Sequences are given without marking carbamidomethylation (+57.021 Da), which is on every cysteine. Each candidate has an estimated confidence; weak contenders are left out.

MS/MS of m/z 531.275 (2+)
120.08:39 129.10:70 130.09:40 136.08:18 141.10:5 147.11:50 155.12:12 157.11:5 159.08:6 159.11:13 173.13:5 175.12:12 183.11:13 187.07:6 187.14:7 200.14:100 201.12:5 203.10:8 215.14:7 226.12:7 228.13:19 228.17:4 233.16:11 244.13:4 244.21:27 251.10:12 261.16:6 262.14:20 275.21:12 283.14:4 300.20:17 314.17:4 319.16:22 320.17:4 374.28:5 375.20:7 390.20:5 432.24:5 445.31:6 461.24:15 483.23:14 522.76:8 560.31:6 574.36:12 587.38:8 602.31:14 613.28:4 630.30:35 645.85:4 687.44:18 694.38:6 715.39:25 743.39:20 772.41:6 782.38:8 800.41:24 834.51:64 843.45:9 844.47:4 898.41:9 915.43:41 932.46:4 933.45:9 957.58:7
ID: RYYFLGDK
Assignment confidence: 0.99
Modifications: none | Calculated mass: 1060.5342 Da | Share of listed intensity explained: 47% | Backbone bonds with an ion: 6 of 7 | Source protein: Myosin heavy chain (EHI_110180, C4LU72) | Position in protein: 739-746 | Species: Entamoeba histolytica | Observed mass: 1060.535 Da | Stretches of unproven order: R1-Y2
Fragment ions: y1+ = 147.11, y2+ = 262.14, y3+ = 319.16, y4+ = 432.24, b2+ = 320.17, b3+ = 483.23, b4+ = 630.30, b5+ = 743.39, b6+ = 800.41, b7+ = 915.43, y1-H2O+ = 129.10, y1-NH3+ = 130.09, y2-H2O+ = 244.13, b4-NH3+ = 613.28, b7-NH3+ = 898.41, a4+ = 602.31, a5+ = 715.39, a6+ = 772.41, prec-NH3++ = 522.76, immonium F = 120.08, immonium Y = 136.08
Likely co-fragmented peptide: NIFIEAVKK (2+), giving b2+ = 228.13, y2+ = 275.21, y3+ = 374.28, b3+ = 375.20, y4+ = 445.31, y5+ = 574.36, y6+ = 687.44, y7+ = 834.51

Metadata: The sample is from Entamoeba histolytica HM-1:IMSS. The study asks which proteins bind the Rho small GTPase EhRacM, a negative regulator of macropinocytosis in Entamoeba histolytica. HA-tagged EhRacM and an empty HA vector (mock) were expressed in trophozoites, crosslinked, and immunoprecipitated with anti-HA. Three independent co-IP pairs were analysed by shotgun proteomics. The sample: strain: HM-1:IMSS; material: trophozoites; genotype: empty vector (pEhEx-HA mock); treatment: DSP crosslinking; medium: BIS medium; extract: anti-HA co-immunoprecipitation eluate. Protein cleavage by trypsin. Tandem mass spectra were obtained on Orbitrap Fusion Lumos.